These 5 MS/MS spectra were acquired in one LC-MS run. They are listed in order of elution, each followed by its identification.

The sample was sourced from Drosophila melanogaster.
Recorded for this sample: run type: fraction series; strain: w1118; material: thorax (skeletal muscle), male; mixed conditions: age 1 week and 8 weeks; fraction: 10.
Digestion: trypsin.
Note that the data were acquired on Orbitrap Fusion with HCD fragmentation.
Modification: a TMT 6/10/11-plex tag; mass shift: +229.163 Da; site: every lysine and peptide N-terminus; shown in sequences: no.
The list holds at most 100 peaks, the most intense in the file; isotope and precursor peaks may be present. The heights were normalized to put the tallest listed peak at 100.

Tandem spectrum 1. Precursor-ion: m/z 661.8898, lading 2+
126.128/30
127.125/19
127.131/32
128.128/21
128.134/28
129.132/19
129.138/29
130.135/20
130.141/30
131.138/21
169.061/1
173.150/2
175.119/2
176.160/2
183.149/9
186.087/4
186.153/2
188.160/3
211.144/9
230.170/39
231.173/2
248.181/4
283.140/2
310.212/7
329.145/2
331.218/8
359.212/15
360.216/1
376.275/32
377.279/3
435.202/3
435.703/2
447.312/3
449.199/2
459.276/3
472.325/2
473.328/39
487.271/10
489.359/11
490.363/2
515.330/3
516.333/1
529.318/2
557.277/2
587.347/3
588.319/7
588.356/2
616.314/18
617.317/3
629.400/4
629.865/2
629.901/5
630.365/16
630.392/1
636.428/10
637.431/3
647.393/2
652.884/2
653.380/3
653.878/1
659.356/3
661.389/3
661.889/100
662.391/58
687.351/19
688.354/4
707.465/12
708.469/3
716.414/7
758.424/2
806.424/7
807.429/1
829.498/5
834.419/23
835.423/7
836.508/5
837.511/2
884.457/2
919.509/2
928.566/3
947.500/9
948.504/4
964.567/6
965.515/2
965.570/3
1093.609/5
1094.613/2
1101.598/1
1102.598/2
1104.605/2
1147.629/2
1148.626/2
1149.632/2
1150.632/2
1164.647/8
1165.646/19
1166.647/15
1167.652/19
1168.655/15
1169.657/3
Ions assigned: 126.13 is reporter, 127.13 is reporter, 127.13 is reporter, 128.13 is reporter, 128.13 is reporter, 129.13 is reporter, 129.14 is reporter, 130.14 is reporter, 130.14 is reporter, 131.14 is reporter, 230.17 is cleaved tag, 231.17 is cleaved tag isotope, 329.15 is internal-QEA, 331.22 is a1, 359.21 is b1, 360.22 is b1 isotope, 376.28 is y1, 377.28 is y1 isotope, 459.28 is a2, 487.27 is b2, 489.36 is y2, 490.36 is y2 isotope, 588.32 is a3, 616.31 is b3, 617.32 is b3 isotope, 636.43 is y3, 637.43 is y3 isotope, 652.88 is precursor-18^2+, 653.38 is precursor-17^2+, 653.88 is precursor-17^2+ isotope, 659.36 is a4, 661.89 is precursor^2+, 662.39 is precursor^2+ isotope, 687.35 is b4, 688.35 is b4 isotope, 707.47 is y4, 708.47 is y4 isotope, 806.42 is a5, 807.43 is a5 isotope, 834.42 is b5, 835.42 is b5 isotope, 836.51 is y5, 837.51 is y5 isotope, 919.51 is a6, 947.50 is b6, 948.50 is b6 isotope, 964.57 is y6, 965.57 is y6 isotope
Possible sequences: {"EQEAFIK": "99%"}

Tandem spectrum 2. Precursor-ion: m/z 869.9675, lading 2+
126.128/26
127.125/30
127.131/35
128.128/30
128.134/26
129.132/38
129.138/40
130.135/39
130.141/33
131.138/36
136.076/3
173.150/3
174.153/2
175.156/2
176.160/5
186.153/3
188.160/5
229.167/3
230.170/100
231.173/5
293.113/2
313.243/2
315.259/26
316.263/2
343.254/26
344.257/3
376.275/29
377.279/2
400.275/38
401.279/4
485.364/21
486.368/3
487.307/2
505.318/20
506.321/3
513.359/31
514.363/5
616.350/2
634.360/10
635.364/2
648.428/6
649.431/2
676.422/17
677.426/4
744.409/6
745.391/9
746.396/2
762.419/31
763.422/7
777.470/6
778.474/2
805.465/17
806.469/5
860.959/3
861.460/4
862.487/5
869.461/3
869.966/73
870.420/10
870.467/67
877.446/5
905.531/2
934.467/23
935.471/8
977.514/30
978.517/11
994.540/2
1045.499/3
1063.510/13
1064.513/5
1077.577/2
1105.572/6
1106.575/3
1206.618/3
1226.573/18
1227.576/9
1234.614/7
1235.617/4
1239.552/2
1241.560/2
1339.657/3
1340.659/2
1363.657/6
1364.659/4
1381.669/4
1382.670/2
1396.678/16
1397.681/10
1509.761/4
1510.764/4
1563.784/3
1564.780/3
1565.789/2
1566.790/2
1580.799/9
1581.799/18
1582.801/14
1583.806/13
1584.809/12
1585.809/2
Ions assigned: 126.13 is reporter, 127.13 is reporter, 127.13 is reporter, 128.13 is reporter, 128.13 is reporter, 129.13 is reporter, 129.14 is reporter, 130.14 is reporter, 130.14 is reporter, 131.14 is reporter, 136.08 is Imm-Y, 230.17 is cleaved tag, 231.17 is cleaved tag isotope, 293.11 is internal-YE, 315.26 is a1, 316.26 is a1 isotope, 343.25 is b1, 344.26 is b1 isotope, 376.28 is y1, 377.28 is y1 isotope, 400.28 is b2, 401.28 is b2 isotope, 485.36 is a3, 486.37 is a3 isotope, 487.31 is y2-18, 505.32 is y2, 506.32 is y2 isotope, 513.36 is b3, 514.36 is b3 isotope, 616.35 is y3-18, 634.36 is y3, 635.36 is y3 isotope, 648.43 is a4, 649.43 is a4 isotope, 676.42 is b4, 677.43 is b4 isotope, 744.41 is y4-18, 745.39 is y4-17, 746.40 is y4-17 isotope, 762.42 is y4, 763.42 is y4 isotope, 777.47 is a5, 778.47 is a5 isotope, 805.47 is b5, 806.47 is b5 isotope, 860.96 is precursor-18^2+, 861.46 is precursor-17^2+, 862.49 is b6, 869.97 is precursor^2+, 870.47 is precursor^2+ isotope, 877.45 is y5, 934.47 is y6, 935.47 is y6 isotope, 977.51 is b7, 978.52 is b7 isotope, 1045.50 is y7-18, 1063.51 is y7, 1064.51 is y7 isotope, 1077.58 is a8, 1105.57 is b8, 1106.58 is b8 isotope, 1206.62 is a9, 1226.57 is y8, 1227.58 is y8 isotope, 1234.61 is b9, 1235.62 is b9 isotope, 1339.66 is y9, 1340.66 is y9 isotope, 1363.66 is b10, 1364.66 is b10 isotope, 1396.68 is y10, 1397.68 is y10 isotope
Possible sequences: {"IGIYEGDQEEK": "99%"}

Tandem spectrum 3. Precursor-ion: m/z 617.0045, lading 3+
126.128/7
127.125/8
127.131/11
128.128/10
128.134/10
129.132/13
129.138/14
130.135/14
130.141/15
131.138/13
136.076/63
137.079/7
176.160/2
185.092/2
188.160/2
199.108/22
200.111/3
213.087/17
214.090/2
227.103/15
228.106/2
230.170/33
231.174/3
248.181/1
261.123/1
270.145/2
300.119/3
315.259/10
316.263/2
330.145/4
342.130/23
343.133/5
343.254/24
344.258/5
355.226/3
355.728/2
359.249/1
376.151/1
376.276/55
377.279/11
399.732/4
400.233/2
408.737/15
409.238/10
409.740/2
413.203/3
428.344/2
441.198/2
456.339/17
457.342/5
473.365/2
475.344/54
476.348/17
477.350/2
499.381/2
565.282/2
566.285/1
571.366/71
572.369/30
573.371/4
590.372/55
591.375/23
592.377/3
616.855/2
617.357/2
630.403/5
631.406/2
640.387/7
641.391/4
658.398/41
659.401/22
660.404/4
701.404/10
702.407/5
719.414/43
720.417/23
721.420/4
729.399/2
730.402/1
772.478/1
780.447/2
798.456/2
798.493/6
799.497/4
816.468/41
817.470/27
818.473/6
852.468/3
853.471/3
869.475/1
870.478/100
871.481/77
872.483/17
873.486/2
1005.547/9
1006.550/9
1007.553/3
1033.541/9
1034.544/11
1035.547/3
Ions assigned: 126.13 is reporter, 127.13 is reporter, 127.13 is reporter, 128.13 is reporter, 128.13 is reporter, 129.13 is reporter, 129.14 is reporter, 130.14 is reporter, 130.14 is reporter, 131.14 is reporter, 136.08 is Imm-Y, 137.08 is Imm-Y isotope, 185.09 is internal-SP, 199.11 is internal-PE-28, 200.11 is internal-PE-28 isotope, 213.09 is internal-PD, 214.09 is internal-PD isotope, 227.10 is internal-PE, 228.11 is internal-PE isotope, 230.17 is cleaved tag, 231.17 is cleaved tag isotope, 261.12 is internal-YP, 300.12 is internal-DSP, 315.26 is a1, 316.26 is a1 isotope, 342.13 is internal-PED, 343.13 is internal-PED isotope, 343.25 is b1, 344.26 is b1 isotope, 359.25 is y1-17, 376.15 is internal-PDY, 376.28 is y1, 377.28 is y1 isotope, 399.73 is y5-18^2+, 400.23 is y5-18^2+ isotope, 408.74 is y5^2+, 409.24 is y5^2+ isotope, 409.74 is y5^2+ 2nd isotope, 413.20 is internal-LDSP, 428.34 is a2, 441.20 is internal-PEDV, 456.34 is b2, 457.34 is b2 isotope, 475.34 is y2, 476.35 is y2 isotope, 477.35 is y2 2nd isotope, 571.37 is b3, 572.37 is b3 isotope, 573.37 is b3 2nd isotope, 590.37 is y3, 591.38 is y3 isotope, 592.38 is y3 2nd isotope, 630.40 is a4, 631.41 is a4 isotope, 640.39 is b4-18, 641.39 is b4-18 isotope, 658.40 is b4, 659.40 is b4 isotope, 660.40 is b4 2nd isotope, 701.40 is y4-18, 702.41 is y4-18 isotope, 719.41 is y4, 720.42 is y4 isotope, 721.42 is y4 2nd isotope, 798.46 is y5-18, 816.47 is y5, 817.47 is y5 isotope, 818.47 is y5 2nd isotope, 852.47 is b6-18, 853.47 is b6-18 isotope, 870.48 is b6, 871.48 is b6 isotope, 872.48 is b6 2nd isotope, 873.49 is b6 3rd isotope, 1005.55 is a7, 1006.55 is a7 isotope, 1007.55 is a7 2nd isotope, 1033.54 is b7, 1034.54 is b7 isotope, 1035.55 is b7 2nd isotope
Possible sequences: {"LLDSPDYPEDVK": "99%"}

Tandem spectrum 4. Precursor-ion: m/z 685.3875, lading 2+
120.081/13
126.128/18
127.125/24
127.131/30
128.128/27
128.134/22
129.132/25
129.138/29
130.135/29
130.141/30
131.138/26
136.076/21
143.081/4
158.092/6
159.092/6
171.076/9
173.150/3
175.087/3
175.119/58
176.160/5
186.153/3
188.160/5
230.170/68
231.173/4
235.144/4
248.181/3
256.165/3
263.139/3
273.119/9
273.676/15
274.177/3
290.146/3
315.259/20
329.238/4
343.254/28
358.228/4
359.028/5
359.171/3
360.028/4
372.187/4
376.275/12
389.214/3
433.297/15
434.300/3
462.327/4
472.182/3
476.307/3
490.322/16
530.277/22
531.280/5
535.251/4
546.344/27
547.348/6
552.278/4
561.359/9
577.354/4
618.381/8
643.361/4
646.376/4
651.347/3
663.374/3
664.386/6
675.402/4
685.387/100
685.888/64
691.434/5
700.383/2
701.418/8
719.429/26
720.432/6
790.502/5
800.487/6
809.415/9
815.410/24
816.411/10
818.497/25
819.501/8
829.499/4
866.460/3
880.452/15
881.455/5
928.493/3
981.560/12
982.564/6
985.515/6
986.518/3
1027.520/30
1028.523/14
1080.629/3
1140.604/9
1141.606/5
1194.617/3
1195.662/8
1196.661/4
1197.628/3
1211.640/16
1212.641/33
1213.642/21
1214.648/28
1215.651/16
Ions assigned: 120.08 is Imm-F, 126.13 is reporter, 127.13 is reporter, 127.13 is reporter, 128.13 is reporter, 128.13 is reporter, 129.13 is reporter, 129.14 is reporter, 130.14 is reporter, 130.14 is reporter, 131.14 is reporter, 136.08 is Imm-Y, 158.09 is y1-17, 175.12 is y1, 230.17 is cleaved tag, 231.17 is cleaved tag isotope, 235.14 is internal-VY-28, 263.14 is internal-VY, 273.12 is y2-17, 290.15 is y2, 315.26 is a1, 343.25 is b1, 372.19 is y3-17, 389.21 is y3, 462.33 is a2, 490.32 is b2, 535.25 is y4-17, 552.28 is y4, 561.36 is b3, 618.38 is b4, 651.35 is y5, 685.39 is precursor^2+, 685.89 is precursor^2+ isotope, 691.43 is a5, 701.42 is b5-18, 719.43 is b5, 720.43 is b5 isotope, 790.50 is a6, 800.49 is b6-18, 809.42 is y7, 818.50 is b6, 819.50 is b6 isotope, 880.45 is y8, 881.46 is y8 isotope, 981.56 is b7, 982.56 is b7 isotope, 1027.52 is y9, 1028.52 is y9 isotope, 1080.63 is b8, 1195.66 is b9, 1196.66 is b9 isotope
Possible sequences: {"LFAGTVYVDR": "99%"}

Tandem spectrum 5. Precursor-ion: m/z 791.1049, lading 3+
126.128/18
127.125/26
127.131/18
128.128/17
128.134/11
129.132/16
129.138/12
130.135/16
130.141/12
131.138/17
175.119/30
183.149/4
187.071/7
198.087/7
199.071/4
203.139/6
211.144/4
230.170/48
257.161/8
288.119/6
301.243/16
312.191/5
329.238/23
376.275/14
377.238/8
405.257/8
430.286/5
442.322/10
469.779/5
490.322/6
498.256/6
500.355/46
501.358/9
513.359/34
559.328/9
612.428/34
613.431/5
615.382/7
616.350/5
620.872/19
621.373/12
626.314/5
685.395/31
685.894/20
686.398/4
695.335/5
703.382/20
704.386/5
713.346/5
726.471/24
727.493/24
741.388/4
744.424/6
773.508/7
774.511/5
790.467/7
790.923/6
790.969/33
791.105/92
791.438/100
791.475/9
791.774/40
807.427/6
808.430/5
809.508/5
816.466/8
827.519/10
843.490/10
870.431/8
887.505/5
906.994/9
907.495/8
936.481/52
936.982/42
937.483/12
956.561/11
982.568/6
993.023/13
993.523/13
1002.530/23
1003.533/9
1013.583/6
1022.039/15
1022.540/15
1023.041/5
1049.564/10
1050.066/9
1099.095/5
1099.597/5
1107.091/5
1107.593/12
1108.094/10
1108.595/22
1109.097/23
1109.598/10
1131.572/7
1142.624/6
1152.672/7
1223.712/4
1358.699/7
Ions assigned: 126.13 is reporter, 127.13 is reporter, 127.13 is reporter, 128.13 is reporter, 128.13 is reporter, 129.13 is reporter, 129.14 is reporter, 130.14 is reporter, 130.14 is reporter, 131.14 is reporter, 175.12 is y1, 187.07 is internal-EG, 230.17 is cleaved tag, 257.16 is y2-17, 288.12 is internal-TEG, 301.24 is a1, 329.24 is b1, 430.29 is b2, 500.36 is y4, 501.36 is y4 isotope, 559.33 is b3, 615.38 is y5, 616.35 is b4, 620.87 is y11^2+, 621.37 is y11^2+ isotope, 685.40 is y12^2+, 685.89 is y12^2+ isotope, 686.40 is y12^2+ 2nd isotope, 703.38 is b5, 704.39 is b5 isotope, 744.42 is y6, 791.11 is precursor^3+, 791.44 is precursor^3+ isotope, 791.77 is precursor^3+ 2nd isotope, 816.47 is b6, 843.49 is y7, 887.51 is b7, 906.99 is y17^2+, 907.50 is y17^2+ isotope, 936.48 is b16^2+, 936.98 is b16^2+ isotope, 937.48 is b16^2+ 2nd isotope, 982.57 is y8-17, 993.02 is b17^2+, 993.52 is b17^2+ isotope, 1002.53 is b8, 1003.53 is b8 isotope, 1022.04 is y19^2+, 1022.54 is y19^2+ isotope, 1023.04 is y19^2+ 2nd isotope, 1049.56 is b18^2+, 1050.07 is b18^2+ isotope, 1099.10 is b19^2+, 1099.60 is b19^2+ isotope, 1131.57 is b9, 1152.67 is y10-17, 1223.71 is y11-17
Possible sequences: {"VTEGSIADEAGLRVEDIIVR": "99%"}